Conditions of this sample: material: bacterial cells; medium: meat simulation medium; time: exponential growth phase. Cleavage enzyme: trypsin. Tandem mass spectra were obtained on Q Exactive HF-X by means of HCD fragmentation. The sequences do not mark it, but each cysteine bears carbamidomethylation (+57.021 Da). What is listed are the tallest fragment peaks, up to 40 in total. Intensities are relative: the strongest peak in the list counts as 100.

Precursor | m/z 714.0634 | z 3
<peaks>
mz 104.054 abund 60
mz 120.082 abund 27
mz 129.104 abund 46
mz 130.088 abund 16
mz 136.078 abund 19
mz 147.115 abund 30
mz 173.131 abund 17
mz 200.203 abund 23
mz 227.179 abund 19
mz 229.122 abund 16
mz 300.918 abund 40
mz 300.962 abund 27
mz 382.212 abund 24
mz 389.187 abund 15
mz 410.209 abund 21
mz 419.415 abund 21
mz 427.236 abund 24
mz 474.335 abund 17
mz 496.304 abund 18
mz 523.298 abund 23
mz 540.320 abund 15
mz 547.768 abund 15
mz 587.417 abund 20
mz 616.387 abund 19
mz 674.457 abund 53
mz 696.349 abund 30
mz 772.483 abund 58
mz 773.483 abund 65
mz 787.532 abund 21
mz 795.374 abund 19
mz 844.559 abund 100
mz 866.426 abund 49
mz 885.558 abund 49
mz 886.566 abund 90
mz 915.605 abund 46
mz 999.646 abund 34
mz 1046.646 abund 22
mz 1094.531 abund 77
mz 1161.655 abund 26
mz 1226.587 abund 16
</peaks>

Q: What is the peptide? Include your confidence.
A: KVGDYMTAIDMAGLSLTLIK
Probability: 99%
Also possible: nothing close

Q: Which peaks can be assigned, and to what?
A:
104.054: immonium M
129.104: y1-H2O
130.088: y1-NH3
136.078: immonium Y
147.115: y1
227.179: internal-LI
229.122: internal-ID
382.212: b4-H2O
389.187: b7-H2O^2
474.335: y4
547.768: b10^2
587.417: y5
674.457: y6
787.532: y7
795.374: b7
844.559: y8
866.426: b8
915.605: y9
1046.646: y10
1094.531: b10
1161.655: y11
Probable co-eluting peptide: LGANAILGVSIAVAR, 2+, precursor 712.94. Ions: b5 427.236, b6 540.320, y6 616.387, y9 885.558